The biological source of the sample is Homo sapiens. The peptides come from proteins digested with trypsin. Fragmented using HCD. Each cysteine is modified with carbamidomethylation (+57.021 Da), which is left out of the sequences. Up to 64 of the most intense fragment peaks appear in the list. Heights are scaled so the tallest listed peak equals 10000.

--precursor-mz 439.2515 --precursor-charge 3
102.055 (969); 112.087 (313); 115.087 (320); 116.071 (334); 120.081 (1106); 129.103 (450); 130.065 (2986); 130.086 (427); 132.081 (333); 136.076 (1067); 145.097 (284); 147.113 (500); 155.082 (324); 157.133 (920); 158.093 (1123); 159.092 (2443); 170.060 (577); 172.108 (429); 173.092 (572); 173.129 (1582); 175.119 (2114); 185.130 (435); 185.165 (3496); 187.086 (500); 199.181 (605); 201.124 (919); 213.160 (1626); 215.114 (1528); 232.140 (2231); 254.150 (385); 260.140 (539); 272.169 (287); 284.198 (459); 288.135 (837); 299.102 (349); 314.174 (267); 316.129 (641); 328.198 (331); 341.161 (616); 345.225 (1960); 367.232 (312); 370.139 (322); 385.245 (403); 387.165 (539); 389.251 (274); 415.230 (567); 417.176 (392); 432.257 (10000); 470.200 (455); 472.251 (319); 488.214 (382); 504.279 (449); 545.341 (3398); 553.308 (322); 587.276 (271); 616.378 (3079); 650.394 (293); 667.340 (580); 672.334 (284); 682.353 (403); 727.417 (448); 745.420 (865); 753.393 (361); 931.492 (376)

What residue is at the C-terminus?
The residue is arginine (R).

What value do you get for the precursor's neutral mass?
First m/z − 1.00728, then × 3: 1314.733 Da.

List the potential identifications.
IVATWEAISLGR, probability 99%

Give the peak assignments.
102.055 = Imm-E | 112.087 = Imm-R-NH3 | 145.097 = internal AT-CO | 155.082 = internal AT-H2O | 157.133 = internal AI-CO | 158.093 = y1-NH3 | 159.092 = Imm-W | 173.092 = internal AT | 173.129 = internal IS-CO | 175.119 = y1 | 185.130 = internal AI | 185.165 = a2 | 201.124 = internal IS | 213.160 = b2 | 215.114 = y2-NH3 | 232.140 = y2 | 260.140 = internal TW-CO | 284.198 = b3 | 288.135 = internal TW | 316.129 = internal WE | 328.198 = y3-NH3 | 345.225 = y3 | 367.232 = b4-H2O | 385.245 = b4 | 387.165 = internal WEA | 415.230 = y4-NH3 | 417.176 = internal TWE | 432.257 = y4 | 488.214 = internal ATWE | 545.341 = y5 | 553.308 = b5-H2O | 616.378 = y6 | 682.353 = b6-H2O | 727.417 = y7-H2O | 745.420 = y7 | 753.393 = b7-H2O | 931.492 = y8

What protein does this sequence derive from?
Acyl-coenzyme A synthetase ACSM5, mitochondrial (ACSM5, Q6NUN0), residues 35 to 46.

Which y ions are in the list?
y1, y2, y3, y4, y5, y6, y7 and y8.

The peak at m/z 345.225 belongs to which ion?
m/z 345.225 = y3; the last 3 residues (LGR), charge 1+.

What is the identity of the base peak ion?
The ion y4 gives the peak at m/z 432.257; it corresponds to the last 4 residues (SLGR), charge 1+.